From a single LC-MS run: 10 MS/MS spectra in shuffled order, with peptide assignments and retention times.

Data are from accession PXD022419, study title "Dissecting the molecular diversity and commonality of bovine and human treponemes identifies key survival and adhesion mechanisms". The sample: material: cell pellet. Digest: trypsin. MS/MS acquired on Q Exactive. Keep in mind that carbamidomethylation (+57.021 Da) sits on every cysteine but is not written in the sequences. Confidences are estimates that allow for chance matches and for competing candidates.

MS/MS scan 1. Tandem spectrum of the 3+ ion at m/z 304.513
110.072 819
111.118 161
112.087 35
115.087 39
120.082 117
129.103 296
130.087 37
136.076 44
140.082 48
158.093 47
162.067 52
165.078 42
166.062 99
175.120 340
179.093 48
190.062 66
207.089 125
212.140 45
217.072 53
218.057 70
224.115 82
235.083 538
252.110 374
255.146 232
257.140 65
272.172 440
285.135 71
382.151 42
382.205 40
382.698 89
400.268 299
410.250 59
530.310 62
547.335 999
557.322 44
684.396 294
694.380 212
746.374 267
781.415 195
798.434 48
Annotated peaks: imm. H at 110.072, imm. R-17 at 112.087, imm. F at 120.082, y1-17 at 158.093, y1 at 175.120, internal-NH-28 at 224.115, internal-NH at 252.110, y2-17 at 255.146, internal-HF-28 at 257.140, y2 at 272.172, internal-HF at 285.135, y3 at 400.268, y4-17 at 530.310, y4 at 547.335, y5 at 684.396, y6-17 at 781.415, y6 at 798.434
Best hit: INHFKPR
Chance of being right: 99%
Retention time: 16.3 min

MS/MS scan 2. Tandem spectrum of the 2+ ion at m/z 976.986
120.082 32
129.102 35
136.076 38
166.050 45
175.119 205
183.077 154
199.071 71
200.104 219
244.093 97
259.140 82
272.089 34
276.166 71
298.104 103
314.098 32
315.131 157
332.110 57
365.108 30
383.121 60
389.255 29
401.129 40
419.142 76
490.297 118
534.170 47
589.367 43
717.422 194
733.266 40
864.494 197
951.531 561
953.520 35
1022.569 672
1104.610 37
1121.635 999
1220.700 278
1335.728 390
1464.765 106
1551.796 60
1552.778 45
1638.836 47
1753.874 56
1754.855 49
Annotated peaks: imm. F at 120.082, y1 at 175.119, b2-17 at 183.077, b2 at 200.104, internal-QD at 244.093, y2-17 at 259.140, y2 at 276.166, b3-17 at 298.104, internal-SED-18 at 314.098, b3 at 315.131, internal-SED at 332.110, y3 at 389.255, internal-DSSE at 419.142, y4 at 490.297, y5 at 589.367, y7 at 717.422, b7 at 733.266, y8 at 864.494, y9 at 951.531, y10 at 1022.569, y11-17 at 1104.610, y11 at 1121.635, y12 at 1220.700, y13 at 1335.728, y14 at 1464.765, y15 at 1551.796, y16 at 1638.836, y17 at 1753.874
Best hit: AQDSSEDVVASFGAVTITR
Chance of being right: 99%
Retention time: 60.4 min

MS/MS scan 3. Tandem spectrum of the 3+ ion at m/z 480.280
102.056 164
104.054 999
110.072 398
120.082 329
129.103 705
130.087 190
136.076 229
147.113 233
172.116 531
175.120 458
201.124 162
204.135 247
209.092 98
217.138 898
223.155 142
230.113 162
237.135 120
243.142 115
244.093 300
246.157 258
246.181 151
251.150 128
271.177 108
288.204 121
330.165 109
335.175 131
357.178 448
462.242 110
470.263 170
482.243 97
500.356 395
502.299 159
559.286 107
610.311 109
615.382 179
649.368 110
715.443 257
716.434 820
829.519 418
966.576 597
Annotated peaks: imm. M at 104.054, imm. H at 110.072, y1 at 175.120, internal-HI-28 at 223.155, b4^2 at 237.135, internal-HI at 251.150, y2-17 at 271.177, y2 at 288.204, internal-ITD at 330.165, y4 at 500.356, b5 at 610.311, y5 at 615.382, y6 at 716.434, y7 at 829.519, y8 at 966.576
Best hit: MNKVHITDLVLR
Chance of being right: 99%
Retention time: 43.5 min

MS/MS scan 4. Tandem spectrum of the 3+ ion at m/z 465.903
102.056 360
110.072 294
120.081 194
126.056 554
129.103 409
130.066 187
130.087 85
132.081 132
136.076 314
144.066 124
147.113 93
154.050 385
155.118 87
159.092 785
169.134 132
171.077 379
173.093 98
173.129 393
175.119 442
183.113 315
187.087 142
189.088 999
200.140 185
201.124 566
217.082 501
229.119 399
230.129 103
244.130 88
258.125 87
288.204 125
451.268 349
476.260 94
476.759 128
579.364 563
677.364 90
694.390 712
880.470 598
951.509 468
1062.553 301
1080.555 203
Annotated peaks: imm. E at 102.056, imm. Y at 136.076, imm. W at 159.092, y1 at 175.119, a2 at 189.088, internal-EV-28 at 201.124, b2 at 217.082, internal-EV at 229.119, internal-AW-28 at 230.129, internal-DK at 244.130, internal-AW at 258.125, y2 at 288.204, y3 at 451.268, y7^2 at 476.260, y4 at 579.364, y5-17 at 677.364, y5 at 694.390, y6 at 880.470, y7 at 951.509, y8 at 1080.555
Best hit: SEVEAWDKYIR
Chance of being right: 99%
Retention time: 47.7 min

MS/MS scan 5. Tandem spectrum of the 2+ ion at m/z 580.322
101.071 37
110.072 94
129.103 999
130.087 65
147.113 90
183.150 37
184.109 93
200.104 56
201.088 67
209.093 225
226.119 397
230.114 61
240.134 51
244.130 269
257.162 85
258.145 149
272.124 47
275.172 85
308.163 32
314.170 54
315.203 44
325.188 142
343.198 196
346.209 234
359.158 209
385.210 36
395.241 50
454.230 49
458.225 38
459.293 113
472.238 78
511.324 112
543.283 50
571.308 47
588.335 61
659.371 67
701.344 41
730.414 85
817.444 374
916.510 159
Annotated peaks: imm. Q at 101.071, y1-18 at 129.103, y1-17 at 130.087, y1 at 147.113, internal-AQ at 200.104, internal-AE at 201.088, b2-18 at 226.119, internal-SAA at 230.114, b2 at 244.130, y2-18 at 257.162, y2-17 at 258.145, internal-AAE at 272.124, y2 at 275.172, internal-AEI at 314.170, a3 at 315.203, b3-18 at 325.188, b3 at 343.198, y3 at 346.209, internal-SAAE at 359.158, internal-AAEI at 385.210, y4 at 459.293, y5 at 588.335, y6 at 659.371, b7 at 701.344, y7 at 730.414, y8 at 817.444, y9 at 916.510
Best hit: DKVSAAEIAQK
Chance of being right: 99%
Retention time: 22.8 min

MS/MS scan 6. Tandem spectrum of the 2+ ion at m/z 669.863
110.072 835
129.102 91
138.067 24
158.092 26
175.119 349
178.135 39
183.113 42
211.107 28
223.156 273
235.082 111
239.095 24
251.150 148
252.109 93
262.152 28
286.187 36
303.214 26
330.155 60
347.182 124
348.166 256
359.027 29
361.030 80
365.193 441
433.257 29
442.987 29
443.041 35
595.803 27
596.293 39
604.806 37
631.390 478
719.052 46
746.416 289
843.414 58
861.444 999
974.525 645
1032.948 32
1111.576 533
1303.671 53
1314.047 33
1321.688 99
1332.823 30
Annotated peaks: imm. H at 110.072, y1-17 at 158.092, y1 at 175.119, b2-17 at 211.107, internal-HI-28 at 223.156, internal-HI at 251.150, internal-NH at 252.109, y2-17 at 286.187, y2 at 303.214, b3-18 at 347.182, b3-17 at 348.166, b3 at 365.193, y10-17^2 at 604.806, y5 at 631.390, y6 at 746.416, y7 at 861.444, y8 at 974.525
Best hit: LNHIDDSIQKR
Chance of being right: 99%
Retention time: 21.6 min

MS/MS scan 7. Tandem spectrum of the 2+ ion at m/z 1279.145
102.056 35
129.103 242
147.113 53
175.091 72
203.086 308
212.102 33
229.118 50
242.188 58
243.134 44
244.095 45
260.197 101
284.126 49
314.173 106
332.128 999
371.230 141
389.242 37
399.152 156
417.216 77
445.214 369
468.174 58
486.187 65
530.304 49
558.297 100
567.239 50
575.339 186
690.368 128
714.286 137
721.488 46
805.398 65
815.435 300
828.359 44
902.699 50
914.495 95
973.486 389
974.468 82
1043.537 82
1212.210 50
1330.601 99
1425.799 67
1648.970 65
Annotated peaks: imm. E at 102.056, y1-18 at 129.103, y1 at 147.113, a2 at 175.091, b2 at 203.086, internal-NP at 212.102, internal-EV at 229.118, y2-18 at 242.188, internal-EI at 243.134, internal-NE at 244.095, y2 at 260.197, internal-PAD at 284.126, internal-AEI at 314.173, b3 at 332.128, y3-18 at 371.230, y3 at 389.242, internal-PADD at 399.152, a4 at 417.216, b4 at 445.214, internal-PADDS at 486.187, a5 at 530.304, b5 at 558.297, y5 at 575.339, y6 at 690.368, y7 at 805.398, b7 at 815.435, b8 at 914.495, y9 at 973.486, b9 at 1043.537, y12 at 1330.601
Best hit: MAEILKEVEALNENPADDSVEIK
Chance of being right: 99%
Retention time: 65.2 min

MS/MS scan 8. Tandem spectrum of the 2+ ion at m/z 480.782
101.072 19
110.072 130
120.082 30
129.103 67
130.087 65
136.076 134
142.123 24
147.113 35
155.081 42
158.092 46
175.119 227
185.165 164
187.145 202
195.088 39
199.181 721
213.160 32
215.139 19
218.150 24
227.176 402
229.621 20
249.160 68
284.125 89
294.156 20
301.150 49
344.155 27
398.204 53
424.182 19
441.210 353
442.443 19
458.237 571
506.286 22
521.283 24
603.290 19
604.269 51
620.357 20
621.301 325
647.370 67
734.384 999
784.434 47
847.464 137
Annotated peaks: imm. Y at 136.076, internal-PG at 155.081, y1-17 at 158.092, y1 at 175.119, a2 at 199.181, b2 at 227.176, y4^2 at 229.621, internal-PGE at 284.125, y3-17 at 344.155, y4-17 at 441.210, y4 at 458.237, y5-18 at 603.290, y5-17 at 604.269, y5 at 621.301, y6 at 734.384, y7 at 847.464
Best hit: IILYPGER
Chance of being right: 99%
Retention time: 42.7 min

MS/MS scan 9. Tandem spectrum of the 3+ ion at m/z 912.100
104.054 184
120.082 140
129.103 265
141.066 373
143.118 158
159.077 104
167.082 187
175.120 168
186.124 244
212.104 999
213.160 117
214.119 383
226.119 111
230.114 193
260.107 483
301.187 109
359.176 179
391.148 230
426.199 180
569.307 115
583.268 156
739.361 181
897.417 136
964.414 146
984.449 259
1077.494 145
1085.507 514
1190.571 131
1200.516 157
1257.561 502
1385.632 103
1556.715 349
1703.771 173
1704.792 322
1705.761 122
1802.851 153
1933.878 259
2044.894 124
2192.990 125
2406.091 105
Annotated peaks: imm. M at 104.054, imm. F at 120.082, b2-18 at 141.066, b2 at 159.077, y1 at 175.120, internal-KG at 186.124, b3-18 at 212.104, internal-VN at 214.119, b3 at 230.114, internal-MQ at 260.107, internal-VMQ at 359.176, internal-MQM at 391.148, b5-17 at 426.199, y4 at 583.268, y6 at 739.361, y8 at 897.417, y9 at 984.449, y10 at 1085.507, y11 at 1200.516, y12 at 1257.561, y13 at 1385.632, y15 at 1556.715, y16 at 1703.771, y17 at 1802.851, y18 at 1933.878, y19-17 at 2044.894, y20 at 2192.990, y22 at 2406.091
Best hit: GTAVNVMQMVFGNKGDTSGTGVCFTR
Chance of being right: 99%
Retention time: 66.7 min

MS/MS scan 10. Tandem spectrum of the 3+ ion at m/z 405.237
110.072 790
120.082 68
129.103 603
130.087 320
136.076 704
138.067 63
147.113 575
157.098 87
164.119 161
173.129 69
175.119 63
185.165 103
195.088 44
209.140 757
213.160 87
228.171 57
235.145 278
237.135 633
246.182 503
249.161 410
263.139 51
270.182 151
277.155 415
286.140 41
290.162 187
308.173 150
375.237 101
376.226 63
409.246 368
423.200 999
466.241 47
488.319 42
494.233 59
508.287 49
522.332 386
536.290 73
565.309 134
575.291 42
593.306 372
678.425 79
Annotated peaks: imm. H at 110.072, y1-18 at 129.103, y1-17 at 130.087, imm. Y at 136.076, y1 at 147.113, internal-GV at 157.098, internal-VL-28 at 185.165, a2 at 209.140, internal-VL at 213.160, y2-18 at 228.171, internal-YV-28 at 235.145, b2 at 237.135, y2 at 246.182, internal-LY-28 at 249.161, internal-YV at 263.139, internal-LGV at 270.182, internal-LY at 277.155, internal-VAD at 286.140, b3-18 at 290.162, b3 at 308.173, internal-VLY at 376.226, y3 at 409.246, b4 at 423.200, y4 at 522.332, a6 at 565.309, b6-18 at 575.291, b6 at 593.306, y6 at 678.425
Best hit: HVADLGVLYVK
Chance of being right: 99%
Retention time: 44.9 min